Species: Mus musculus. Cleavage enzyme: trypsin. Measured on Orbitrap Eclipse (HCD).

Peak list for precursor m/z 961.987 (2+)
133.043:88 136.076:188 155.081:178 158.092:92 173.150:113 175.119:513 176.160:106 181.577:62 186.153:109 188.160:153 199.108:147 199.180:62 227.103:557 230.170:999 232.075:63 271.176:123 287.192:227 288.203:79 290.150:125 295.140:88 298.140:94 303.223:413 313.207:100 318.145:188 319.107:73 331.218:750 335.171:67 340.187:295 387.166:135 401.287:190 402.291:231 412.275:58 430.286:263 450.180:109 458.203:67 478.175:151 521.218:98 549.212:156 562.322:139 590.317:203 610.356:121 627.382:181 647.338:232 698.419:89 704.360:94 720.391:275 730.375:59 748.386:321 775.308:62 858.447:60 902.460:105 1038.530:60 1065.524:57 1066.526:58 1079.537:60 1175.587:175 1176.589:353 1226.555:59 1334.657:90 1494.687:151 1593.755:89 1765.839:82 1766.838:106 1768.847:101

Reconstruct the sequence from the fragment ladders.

Taking the precursor at m/z 961.987 with its charge of 2+, we get a neutral mass of 1921.959 Da.

Start at 19.018 (water plus a proton) and follow the y series from the C-terminus:
y1 175.119: +156.101 = R
y2 288.203: +113.084 = L/I
y3 401.287: +113.084 = L/I
y5 627.382: +226.095 = tentatively E + P, order unknown
y6 698.419: +71.037 = A
y7 858.447: +160.028 = C(+57.02)
y 1175.587: +317.140 = a gap, left open
Final y -> MH+: 747.38 = a gap, left open

b series | from N-terminus | start H+ (1.007):
b1 331.218: +330.211 = T with the terminal +229.16
b2 430.286: +99.068 = V
b3 590.317: +160.031 = C(+57.02)
b4 647.338: +57.021 = G
b5 748.386: +101.048 = T
b7 902.460: +154.074 = tentatively G + P, order unknown
b8 1065.524: +163.064 = Y

From these steps alone: (tmt)-TVC(cam)GT[154.074 Da]YC(cam)A[226.095 Da]LLR. Read L as L or I.

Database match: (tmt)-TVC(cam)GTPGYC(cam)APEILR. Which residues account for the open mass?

- PG: calculated 154.074, observed 154.074
- PE: calculated 226.095, observed 226.095
Peptide mass: 1921.959 Da (calculated).

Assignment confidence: almost certain, 99%
Marked peaks:
- y1, 175.12
- y2, 288.20
- y3, 401.29
- y5, 627.38
- y6, 698.42
- y7, 858.45
- y10, 1175.59
- b1, 331.22
- b2, 430.29
- b3, 590.32
- b4, 647.34
- b5, 748.39
- b7, 902.46
- b8, 1065.52
- y1-NH3, 158.09
- y2-NH3, 271.18
- y5-NH3, 610.36
- b2-H2O, 412.28
- b5-H2O, 730.38
- a1, 303.22
- a2, 402.29
- a3, 562.32
- a5, 720.39
- internal PG, 155.08
- internal TP, 199.11
- internal PE, 227.10
- internal C(cam)A, 232.08
- internal APE, 298.14
- internal PGY, 318.15
- internal C(cam)GT, 319.11
- internal PEI, 340.19
- internal PGYC(cam), 478.18
- internal PGYC(cam)A, 549.21
- imm C(cam), 133.04
- imm Y, 136.08
- tag ion, 230.17
- b8 M+1, 1066.53